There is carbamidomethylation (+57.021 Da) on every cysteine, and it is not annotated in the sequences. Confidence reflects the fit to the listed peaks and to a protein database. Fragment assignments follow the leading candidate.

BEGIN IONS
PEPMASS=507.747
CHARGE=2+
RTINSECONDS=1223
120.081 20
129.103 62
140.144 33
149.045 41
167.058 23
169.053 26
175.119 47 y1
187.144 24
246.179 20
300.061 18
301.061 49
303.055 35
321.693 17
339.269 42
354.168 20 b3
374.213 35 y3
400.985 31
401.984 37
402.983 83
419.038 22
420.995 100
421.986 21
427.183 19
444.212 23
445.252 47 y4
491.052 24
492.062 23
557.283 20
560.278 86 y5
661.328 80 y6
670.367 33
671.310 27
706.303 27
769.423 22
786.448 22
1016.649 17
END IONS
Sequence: (-17.03)-QEITDAAQR
Estimated probability: 99%
Mods: cyclisation to pyroglutamate on the N-terminus
Molecular formula: C41H67N13O17
Calculated monoisotopic mass: 1013.4778 Da
Share of listed intensity explained: 25%
Backbone bonds with an ion: 5 of 8
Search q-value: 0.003
Residues the ladder does not order: Q1-I3, A7-Q8

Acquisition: Digested with trypsin. Which instrument and fragmentation? LTQ Orbitrap Elite and HCD.